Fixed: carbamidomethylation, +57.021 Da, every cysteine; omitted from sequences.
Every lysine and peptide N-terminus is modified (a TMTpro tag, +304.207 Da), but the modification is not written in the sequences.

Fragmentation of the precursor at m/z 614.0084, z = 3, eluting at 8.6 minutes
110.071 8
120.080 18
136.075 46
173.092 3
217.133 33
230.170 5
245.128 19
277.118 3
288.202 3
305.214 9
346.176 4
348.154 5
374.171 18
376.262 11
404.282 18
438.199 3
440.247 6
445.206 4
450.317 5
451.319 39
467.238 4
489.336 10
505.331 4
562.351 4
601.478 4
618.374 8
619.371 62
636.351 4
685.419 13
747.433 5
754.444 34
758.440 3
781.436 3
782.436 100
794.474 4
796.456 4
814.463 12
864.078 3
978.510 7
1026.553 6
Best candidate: VTGGYPFEAYK 99%
Molecular formula: C75[13C]14H132N14[15N]4O23; Precursor mass error: -1.6 ppm; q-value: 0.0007; Observed mass: 1839.003 Da
Identified fragments: 451.319 = y1 | 685.419 = y3 | 814.463 = y4 | 404.282 = b1 | 505.331 = b2 | 562.351 = b3 | 619.371 = b4 | 782.436 = b5 | 1026.553 = b7 | 796.456 = y4-H2O | 754.444 = a5 | 217.133 = internal PF-CO | 245.128 = internal PF | 277.118 = internal FE | 348.154 = internal FEA | 374.171 = internal PFE | 445.206 = internal PFEA | 120.080 = immonium F | 136.075 = immonium Y | 305.214 = intact tag

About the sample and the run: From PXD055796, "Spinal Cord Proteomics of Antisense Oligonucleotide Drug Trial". The sample comes from Homo sapiens. Recorded for this sample: run type: fraction series; material: spinal cord tissue; extract: high-pH reversed-phase peptide fraction; fraction: 06. The peptides result from digestion with trypsin. Mass spectrometer Orbitrap Astral, fragmentation HCD.